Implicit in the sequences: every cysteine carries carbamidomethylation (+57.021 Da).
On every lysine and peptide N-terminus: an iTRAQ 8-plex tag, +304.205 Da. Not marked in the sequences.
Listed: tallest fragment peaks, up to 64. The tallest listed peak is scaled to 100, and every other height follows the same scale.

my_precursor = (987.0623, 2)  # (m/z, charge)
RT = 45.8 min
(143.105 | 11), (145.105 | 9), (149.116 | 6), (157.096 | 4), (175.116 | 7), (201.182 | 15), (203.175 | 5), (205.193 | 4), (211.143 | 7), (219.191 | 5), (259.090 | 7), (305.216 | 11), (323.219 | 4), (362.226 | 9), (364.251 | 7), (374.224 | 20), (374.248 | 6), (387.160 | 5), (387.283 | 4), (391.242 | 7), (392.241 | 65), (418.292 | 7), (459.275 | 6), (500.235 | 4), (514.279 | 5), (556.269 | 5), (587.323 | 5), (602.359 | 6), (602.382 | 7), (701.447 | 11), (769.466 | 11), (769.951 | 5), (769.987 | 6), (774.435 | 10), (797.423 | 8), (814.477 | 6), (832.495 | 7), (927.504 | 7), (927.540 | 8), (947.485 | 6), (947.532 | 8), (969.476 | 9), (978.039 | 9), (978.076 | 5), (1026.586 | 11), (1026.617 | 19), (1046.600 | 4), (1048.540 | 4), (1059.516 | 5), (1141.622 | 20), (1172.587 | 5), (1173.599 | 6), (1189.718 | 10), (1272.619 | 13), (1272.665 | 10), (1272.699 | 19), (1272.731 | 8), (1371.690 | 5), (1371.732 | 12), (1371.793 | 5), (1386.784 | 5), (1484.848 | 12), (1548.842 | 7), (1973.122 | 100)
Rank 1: SPLVMDVLNIQGVQR (high)
Mods: only the fixed ones
Precursor error: +0.9 ppm
Bonds covered: 10 of 14
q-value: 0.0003
Source protein: AAA+ ATPase domain-containing protein (DYNC1H1, A0ABI7XU61)
Organism: Felis catus
Measured neutral mass: 1972.110 Da
Peak labels:
(143.105 | 11) <?>, (145.105 | 9) <?>, (149.116 | 6) <?>, (157.096 | 4) <?>, (175.116 | 7) <y1>, (201.182 | 15) <?>, (203.175 | 5) <?>, (205.193 | 4) <?>, (211.143 | 7) <?>, (219.191 | 5) <?>, (259.090 | 7) <?>, (305.216 | 11) <?>, (323.219 | 4) <?>, (362.226 | 9) <?>, (364.251 | 7) <a1>, (374.224 | 20) <?>, (374.248 | 6) <?>, (387.160 | 5) <?>, (387.283 | 4) <?>, (391.242 | 7) <?>, (392.241 | 65) <b1>, (418.292 | 7) <?>, (459.275 | 6) <y4>, (500.235 | 4) <?>, (514.279 | 5) <?>, (556.269 | 5) <?>, (587.323 | 5) <y5>, (602.359 | 6) <?>, (602.382 | 7) <b3>, (701.447 | 11) <b4>, (769.466 | 11) <?>, (769.951 | 5) <?>, (769.987 | 6) <?>, (774.435 | 10) <?>, (797.423 | 8) <y7-17>, (814.477 | 6) <b5-18>, (832.495 | 7) <b5>, (927.504 | 7) <?>, (927.540 | 8) <y8>, (947.485 | 6) <?>, (947.532 | 8) <b6>, (969.476 | 9) <?>, (978.039 | 9) <precursor-18(2+)>, (978.076 | 5) <?>, (1026.586 | 11) <?>, (1026.617 | 19) <y9>, (1046.600 | 4) <b7>, (1048.540 | 4) <?>, (1059.516 | 5) <?>, (1141.622 | 20) <y10>, (1172.587 | 5) <?>, (1173.599 | 6) <?>, (1189.718 | 10) <?>, (1272.619 | 13) <?>, (1272.665 | 10) <y11>, (1272.699 | 19) <?>, (1272.731 | 8) <?>, (1371.690 | 5) <?>, (1371.732 | 12) <y12>, (1371.793 | 5) <?>, (1386.784 | 5) <b10>, (1484.848 | 12) <y13>, (1548.842 | 7) <?>, (1973.122 | 100) <precursor>

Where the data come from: Origin (species): Felis catus. The sample: time: 7 days post-infection. Cleavage enzyme: trypsin. The instrument was TripleTOF 5600.